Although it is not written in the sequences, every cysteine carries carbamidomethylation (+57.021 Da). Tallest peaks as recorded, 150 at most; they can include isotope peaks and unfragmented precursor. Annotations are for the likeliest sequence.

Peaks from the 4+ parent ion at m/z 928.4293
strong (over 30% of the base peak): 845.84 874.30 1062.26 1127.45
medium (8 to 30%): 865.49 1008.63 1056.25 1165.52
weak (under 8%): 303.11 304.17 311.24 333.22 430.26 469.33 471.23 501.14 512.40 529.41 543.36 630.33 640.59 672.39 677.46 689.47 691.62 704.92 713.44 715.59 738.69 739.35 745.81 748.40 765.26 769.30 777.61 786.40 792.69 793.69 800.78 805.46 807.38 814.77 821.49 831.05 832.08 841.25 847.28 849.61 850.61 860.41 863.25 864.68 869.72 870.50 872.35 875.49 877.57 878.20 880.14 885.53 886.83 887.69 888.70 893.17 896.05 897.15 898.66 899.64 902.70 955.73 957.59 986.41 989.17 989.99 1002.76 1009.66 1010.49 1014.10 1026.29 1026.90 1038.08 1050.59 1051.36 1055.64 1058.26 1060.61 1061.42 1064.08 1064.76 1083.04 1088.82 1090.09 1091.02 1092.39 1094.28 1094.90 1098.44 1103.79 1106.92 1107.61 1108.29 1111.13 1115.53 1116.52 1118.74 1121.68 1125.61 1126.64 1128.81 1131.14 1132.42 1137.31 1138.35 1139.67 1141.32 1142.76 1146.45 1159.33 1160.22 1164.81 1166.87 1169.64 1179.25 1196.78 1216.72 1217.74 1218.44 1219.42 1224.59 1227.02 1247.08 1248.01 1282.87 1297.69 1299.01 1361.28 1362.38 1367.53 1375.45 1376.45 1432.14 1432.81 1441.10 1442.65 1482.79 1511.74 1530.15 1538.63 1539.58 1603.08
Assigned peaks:
* 303.11 = y2+
* 865.49 = y22+++
* 897.15 = y16-H2O++
* 955.73 = y25+++
* 986.41 = y17++
* 1008.63 = y27+++
* 1165.52 = y20++
* 1375.45 = y24++
Proposed sequence: AFNPVCGTDGVTYDNECLLCAHKVEQGASVDKR [high]
Modifications: only the fixed ones
Error: -1.1 ppm
Measured neutral mass: 3709.688 Da
Order not fixed by the main ion series: A1-C6, G7-T8, G10-V11, T12-Y13, D14-E16, C17-D31, K32-R33

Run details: Origin (species): Gallus gallus. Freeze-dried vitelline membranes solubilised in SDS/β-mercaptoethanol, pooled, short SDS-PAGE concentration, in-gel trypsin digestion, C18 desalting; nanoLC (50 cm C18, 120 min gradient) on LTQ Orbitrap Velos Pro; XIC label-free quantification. Conditions of this sample: strain: Lohmann Tradition laying hens; material: egg vitelline membrane; time: 28 days storage; treatment: storage at 4 °C. The digest was prepared with trypsin. The data come from LTQ Orbitrap Velos. Fragment tolerance: 0.5 m/z.